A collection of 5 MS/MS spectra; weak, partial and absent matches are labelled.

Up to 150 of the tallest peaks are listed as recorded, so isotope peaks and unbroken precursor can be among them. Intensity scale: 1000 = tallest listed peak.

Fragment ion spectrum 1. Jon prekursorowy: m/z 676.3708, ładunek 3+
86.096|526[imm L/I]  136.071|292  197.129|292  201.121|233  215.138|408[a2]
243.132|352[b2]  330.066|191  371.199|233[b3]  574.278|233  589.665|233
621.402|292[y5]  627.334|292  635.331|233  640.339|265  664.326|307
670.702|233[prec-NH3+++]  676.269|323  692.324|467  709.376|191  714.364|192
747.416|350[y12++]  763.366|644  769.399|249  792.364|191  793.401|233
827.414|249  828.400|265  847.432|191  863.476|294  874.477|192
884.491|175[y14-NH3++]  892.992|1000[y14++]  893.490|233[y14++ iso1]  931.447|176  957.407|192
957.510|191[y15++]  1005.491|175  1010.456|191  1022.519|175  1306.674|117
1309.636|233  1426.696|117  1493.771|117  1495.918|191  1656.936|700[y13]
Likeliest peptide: LEQYFDRINQVYVVLK
Est. probability: 90%
Other possibilities: none found
PTMs: none; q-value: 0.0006; Protein match: Ribosome hibernation promoting factor (hpf, P0AFX2); Order not shown by the fragments: F5-V11, Y12-K16

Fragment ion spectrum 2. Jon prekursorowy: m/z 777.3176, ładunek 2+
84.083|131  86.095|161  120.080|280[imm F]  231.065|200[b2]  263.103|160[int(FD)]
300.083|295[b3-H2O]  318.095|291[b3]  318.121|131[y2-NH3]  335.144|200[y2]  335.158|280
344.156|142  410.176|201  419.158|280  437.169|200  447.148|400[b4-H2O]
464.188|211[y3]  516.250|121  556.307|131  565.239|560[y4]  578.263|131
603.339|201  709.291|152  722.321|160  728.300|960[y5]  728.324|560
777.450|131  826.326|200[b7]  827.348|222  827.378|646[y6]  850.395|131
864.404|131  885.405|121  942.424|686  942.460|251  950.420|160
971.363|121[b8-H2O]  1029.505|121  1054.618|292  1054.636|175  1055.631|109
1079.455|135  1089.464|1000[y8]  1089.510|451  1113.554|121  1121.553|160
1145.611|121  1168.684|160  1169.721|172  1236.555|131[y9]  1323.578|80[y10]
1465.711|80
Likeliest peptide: DDSFFDVYTEC(+57.02)R
Est. probability: 99%
Other possibilities: none found
PTMs: carbamidomethylation on C11; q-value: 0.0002; Protein match: Tryptophanase (tnaA, Q8XB34); Order not shown by the fragments: F5-D6, C11-R12

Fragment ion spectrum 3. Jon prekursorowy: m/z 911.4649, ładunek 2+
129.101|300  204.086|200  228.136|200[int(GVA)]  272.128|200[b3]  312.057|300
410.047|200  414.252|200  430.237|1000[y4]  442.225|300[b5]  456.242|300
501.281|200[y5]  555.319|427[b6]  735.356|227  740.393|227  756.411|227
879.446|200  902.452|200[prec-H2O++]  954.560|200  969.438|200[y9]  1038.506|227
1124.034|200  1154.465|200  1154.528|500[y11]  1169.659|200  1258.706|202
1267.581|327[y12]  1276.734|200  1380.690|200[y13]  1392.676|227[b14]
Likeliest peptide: DVGVAIIGQTSS(+79.97)LAPADK
Est. probability: 40%
Other possibilities: DVGVAIIGQTS(+79.97)SLAPADK (confidence 35%); DVGVAIIGQT(+79.97)SSLAPADK (confidence 15%)
Same sequence; the site is what is uncertain.
Protein match: Thymidine phosphorylase (deoA, Q8XB35)

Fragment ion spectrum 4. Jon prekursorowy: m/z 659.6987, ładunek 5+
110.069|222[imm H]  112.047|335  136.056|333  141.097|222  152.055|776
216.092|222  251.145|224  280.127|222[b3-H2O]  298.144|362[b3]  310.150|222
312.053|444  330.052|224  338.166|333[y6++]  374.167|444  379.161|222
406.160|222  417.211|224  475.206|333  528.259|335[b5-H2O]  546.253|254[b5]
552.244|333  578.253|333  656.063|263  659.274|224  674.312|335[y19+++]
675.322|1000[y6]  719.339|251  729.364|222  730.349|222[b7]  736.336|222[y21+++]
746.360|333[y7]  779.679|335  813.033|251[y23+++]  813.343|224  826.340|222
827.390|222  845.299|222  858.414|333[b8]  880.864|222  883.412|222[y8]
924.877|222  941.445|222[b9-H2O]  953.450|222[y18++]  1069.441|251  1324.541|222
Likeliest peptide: APEFTPSQTEEGDLHYGHGEAGTHAPGMSQR
Est. probability: 90%
Other possibilities: none found
PTMs: none; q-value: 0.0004; Protein match: Hydrogenase maturation factor HypB (hypB, P0AAN3); Order not shown by the fragments: A1-E3, F4-T5, P6-S7, T9-E10, E11-G12, L14-T23, P26-R31

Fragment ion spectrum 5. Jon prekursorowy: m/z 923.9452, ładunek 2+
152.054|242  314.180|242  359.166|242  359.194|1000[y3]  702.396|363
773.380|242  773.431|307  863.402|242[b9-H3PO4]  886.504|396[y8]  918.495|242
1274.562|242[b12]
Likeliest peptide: FGGYAQS(+79.97)GLLAEITPDK
Est. probability: 45%
Other possibilities: FGGYAQSGLLAEIT(+79.97)PDK (confidence 10%); none of these (confidence 45%)
Same sequence; the site is what is uncertain.

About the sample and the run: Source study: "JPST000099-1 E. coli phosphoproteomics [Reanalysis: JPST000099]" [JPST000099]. The sample material stems from Escherichia coli. Protease: trypsin. The spectra were recorded on TripleTOF 5600.